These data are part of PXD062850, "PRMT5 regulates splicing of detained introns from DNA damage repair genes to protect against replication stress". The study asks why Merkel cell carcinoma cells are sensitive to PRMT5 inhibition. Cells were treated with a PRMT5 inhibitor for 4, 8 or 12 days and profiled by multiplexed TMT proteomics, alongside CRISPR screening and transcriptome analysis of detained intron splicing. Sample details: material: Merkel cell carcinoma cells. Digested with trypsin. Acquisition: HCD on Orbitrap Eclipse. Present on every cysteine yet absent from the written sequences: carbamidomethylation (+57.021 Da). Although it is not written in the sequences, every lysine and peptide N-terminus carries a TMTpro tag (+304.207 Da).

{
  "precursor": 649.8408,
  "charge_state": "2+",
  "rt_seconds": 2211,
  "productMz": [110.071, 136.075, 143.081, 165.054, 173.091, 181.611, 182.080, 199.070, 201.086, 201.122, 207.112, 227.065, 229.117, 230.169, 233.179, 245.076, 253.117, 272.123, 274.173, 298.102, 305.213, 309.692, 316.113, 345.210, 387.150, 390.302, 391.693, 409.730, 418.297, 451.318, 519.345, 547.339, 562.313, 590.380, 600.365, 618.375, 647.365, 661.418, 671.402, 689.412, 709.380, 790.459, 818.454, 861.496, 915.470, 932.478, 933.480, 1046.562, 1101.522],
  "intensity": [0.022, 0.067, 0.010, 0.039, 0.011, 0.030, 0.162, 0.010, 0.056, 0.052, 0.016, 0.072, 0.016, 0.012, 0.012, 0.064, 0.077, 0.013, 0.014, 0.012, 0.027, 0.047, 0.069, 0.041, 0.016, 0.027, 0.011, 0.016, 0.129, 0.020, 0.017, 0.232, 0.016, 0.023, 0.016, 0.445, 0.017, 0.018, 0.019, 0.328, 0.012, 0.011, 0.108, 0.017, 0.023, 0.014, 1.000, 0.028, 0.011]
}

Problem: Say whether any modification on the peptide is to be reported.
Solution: Nope.

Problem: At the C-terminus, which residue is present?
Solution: Y = tyrosine.

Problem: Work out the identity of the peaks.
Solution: 182.080 y1 | 253.117 y2 | 418.297 b1 | 547.339 b2 | 618.375 b3 | 689.412 b4 | 818.454 b5 | 933.480 b6 | 1046.562 b7 | 600.365 b3-H2O | 671.402 b4-H2O | 915.470 b6-H2O | 390.302 a1 | 519.345 a2 | 590.380 a3 | 661.418 a4 | 790.459 a5 | 143.081 internal-AA | 173.091 internal-EA-CO | 201.086 internal-EA | 201.122 internal-DI-CO | 227.065 internal-ED-H2O | 229.117 internal-DI | 245.076 internal-ED | 272.123 internal-EAA | 298.102 internal-AED-H2O | 316.113 internal-AED | 387.150 internal-AAED | 136.075 Y immonium | 305.213 cleaved tag

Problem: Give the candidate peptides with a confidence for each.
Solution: LEAAEDIAY
ID confidence: confident, 99%

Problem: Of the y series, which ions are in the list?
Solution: y1 and y2.